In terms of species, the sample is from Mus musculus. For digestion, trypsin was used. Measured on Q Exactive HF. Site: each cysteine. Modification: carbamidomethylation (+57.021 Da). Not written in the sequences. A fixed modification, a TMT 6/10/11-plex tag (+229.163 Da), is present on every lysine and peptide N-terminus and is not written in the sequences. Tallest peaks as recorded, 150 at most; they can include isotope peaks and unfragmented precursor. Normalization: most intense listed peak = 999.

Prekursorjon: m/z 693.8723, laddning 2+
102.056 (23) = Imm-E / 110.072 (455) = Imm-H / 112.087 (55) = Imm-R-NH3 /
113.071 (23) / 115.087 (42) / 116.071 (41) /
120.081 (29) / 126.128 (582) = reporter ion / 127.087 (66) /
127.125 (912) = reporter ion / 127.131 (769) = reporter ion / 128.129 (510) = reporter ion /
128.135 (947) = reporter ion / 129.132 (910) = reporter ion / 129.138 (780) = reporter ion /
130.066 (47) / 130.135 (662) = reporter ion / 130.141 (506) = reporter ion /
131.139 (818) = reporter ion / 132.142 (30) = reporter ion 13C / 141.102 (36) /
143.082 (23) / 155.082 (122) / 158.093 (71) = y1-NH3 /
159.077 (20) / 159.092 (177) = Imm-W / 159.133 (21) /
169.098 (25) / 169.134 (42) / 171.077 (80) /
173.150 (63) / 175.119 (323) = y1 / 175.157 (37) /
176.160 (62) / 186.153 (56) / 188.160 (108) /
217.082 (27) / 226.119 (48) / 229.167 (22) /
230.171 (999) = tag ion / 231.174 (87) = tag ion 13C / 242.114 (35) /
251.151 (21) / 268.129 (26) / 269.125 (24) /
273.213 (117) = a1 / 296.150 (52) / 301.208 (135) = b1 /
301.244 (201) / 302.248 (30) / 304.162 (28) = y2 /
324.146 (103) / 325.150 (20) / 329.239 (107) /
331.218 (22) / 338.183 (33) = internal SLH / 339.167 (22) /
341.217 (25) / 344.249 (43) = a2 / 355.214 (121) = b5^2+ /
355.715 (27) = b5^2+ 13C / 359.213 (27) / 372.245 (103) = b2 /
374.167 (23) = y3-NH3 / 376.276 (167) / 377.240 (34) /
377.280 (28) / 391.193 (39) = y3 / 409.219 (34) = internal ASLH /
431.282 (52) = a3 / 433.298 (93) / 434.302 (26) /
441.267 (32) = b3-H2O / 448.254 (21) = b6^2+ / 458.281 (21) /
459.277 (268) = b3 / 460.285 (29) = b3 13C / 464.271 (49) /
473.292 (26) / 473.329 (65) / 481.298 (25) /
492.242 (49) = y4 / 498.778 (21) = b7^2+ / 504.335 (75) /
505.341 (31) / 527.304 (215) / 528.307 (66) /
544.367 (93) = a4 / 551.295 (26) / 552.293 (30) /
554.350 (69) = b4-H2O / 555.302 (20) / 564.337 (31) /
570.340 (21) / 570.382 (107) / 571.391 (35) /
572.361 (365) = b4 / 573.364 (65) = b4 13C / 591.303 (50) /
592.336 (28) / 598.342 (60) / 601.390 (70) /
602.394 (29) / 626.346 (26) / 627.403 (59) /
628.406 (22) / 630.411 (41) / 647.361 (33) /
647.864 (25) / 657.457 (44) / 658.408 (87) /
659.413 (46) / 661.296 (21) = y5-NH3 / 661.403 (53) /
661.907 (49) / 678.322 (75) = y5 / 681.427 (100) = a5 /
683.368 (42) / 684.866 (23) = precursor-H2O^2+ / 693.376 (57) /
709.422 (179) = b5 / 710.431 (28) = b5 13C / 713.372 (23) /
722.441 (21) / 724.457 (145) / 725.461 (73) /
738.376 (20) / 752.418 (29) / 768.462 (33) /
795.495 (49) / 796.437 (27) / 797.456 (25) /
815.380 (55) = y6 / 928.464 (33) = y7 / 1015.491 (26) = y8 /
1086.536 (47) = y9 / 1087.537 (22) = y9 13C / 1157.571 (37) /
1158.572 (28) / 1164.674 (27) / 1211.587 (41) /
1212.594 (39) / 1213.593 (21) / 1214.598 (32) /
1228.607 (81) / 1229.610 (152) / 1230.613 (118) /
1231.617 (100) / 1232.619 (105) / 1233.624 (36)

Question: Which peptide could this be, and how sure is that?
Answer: AASLHWTSER
Confidence: 0.99
Another precursor seems to contribute: VM(ox)DAPGPPK [z=2] - y1 = 376.276, y2 = 473.329, y3 = 570.382, b3 = 591.303, y4 = 627.403, y5 = 724.457, y6 = 795.495